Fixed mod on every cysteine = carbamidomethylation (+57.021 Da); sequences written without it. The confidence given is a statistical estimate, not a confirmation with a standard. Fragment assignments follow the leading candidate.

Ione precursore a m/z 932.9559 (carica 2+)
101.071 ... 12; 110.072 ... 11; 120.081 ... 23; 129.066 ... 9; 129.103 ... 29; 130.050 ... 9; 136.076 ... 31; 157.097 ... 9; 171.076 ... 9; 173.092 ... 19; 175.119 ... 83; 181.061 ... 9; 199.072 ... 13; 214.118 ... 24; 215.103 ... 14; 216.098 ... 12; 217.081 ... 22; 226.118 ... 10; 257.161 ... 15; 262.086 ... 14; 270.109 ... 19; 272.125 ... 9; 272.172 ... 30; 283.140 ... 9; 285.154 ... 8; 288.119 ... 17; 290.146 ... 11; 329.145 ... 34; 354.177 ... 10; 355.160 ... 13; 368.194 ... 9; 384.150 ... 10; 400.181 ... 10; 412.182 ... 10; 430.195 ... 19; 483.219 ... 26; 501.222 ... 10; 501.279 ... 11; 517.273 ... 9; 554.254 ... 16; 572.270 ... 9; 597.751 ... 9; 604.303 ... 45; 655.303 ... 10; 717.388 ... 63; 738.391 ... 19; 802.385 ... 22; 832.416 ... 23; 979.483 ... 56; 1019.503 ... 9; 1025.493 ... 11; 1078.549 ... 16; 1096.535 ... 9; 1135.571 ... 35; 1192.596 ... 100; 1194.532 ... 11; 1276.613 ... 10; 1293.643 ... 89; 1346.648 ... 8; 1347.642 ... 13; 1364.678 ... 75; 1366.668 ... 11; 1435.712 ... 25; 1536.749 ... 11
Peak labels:
  175.119 y1
  290.146 y2
  517.273 y4
  604.303 y5
  717.388 y6
  832.416 y7
  979.483 y8
  1078.549 y9
  1135.571 y10
  1192.596 y11
  1293.643 y12
  1364.678 y13
  1435.712 y14
  214.118 b3
  329.145 b4
  430.195 b5
  572.270 b7
  1276.613 y12-NH3
  1347.642 y13-NH3
  412.182 b5-H2O
  483.219 b6-H2O
  554.254 b7-H2O
  655.303 b8-H2O
  129.103 int. GV-CO
  157.097 int. GV
  173.092 int. TA
  199.072 int. DT-H2O
  215.103 int. VD
  216.098 int. TGG
  217.081 int. DT
  270.109 int. DTA-H2O
  272.125 int. GVD
  288.119 int. DTA
  120.081 F immonium
Sequences that fit:
#1 GGVDTAATGGVFDISNLDR, probability 99%
PTMs: none; Formula: C78H125N23O30; Theoretical neutral mass: 1863.8963 Da; Error: +0.5 ppm; Source protein: Creatine kinase U-type, mitochondrial (CKMT1A, P12532); Organism: Homo sapiens; Measured neutral mass: 1863.897 Da; Order taken from the database: G1-V3, N16-L17

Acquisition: The biological material was derived from Homo sapiens. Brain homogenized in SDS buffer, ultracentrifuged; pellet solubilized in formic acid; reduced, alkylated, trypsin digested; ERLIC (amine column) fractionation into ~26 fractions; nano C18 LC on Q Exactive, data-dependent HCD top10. Conditions of this sample: run type: fraction series; material: post-mortem brain tissue; clinical group: dementia; fraction: ERLIC fraction 10. Fragment ions were generated by HCD.